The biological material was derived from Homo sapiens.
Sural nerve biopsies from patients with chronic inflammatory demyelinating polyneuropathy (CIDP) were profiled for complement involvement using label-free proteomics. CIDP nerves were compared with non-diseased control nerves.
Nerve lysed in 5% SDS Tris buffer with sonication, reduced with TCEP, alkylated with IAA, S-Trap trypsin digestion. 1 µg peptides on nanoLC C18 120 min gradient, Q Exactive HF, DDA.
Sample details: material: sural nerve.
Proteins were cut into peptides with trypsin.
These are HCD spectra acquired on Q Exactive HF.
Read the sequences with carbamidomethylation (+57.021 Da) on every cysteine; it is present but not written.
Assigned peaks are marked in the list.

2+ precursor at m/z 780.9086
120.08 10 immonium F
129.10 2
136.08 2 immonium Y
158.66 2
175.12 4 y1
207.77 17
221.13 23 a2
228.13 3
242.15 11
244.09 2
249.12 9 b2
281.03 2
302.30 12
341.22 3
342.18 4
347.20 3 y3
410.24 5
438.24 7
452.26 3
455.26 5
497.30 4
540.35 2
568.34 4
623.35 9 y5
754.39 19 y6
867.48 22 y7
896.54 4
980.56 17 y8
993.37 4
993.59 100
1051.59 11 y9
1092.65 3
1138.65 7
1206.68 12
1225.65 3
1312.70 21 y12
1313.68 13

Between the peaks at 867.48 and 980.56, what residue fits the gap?
The match is leucine or isoleucine (L/I): gap 113.08, residue mass 113.08.

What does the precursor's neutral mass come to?
Applying (m/z − 1.00728) × 2 yields 1559.803 Da.

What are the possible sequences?
TFSSSALLMYLATR (confidence 0.99)

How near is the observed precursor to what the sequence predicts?
Theoretical m/z 780.9082; mass error +0.6 ppm.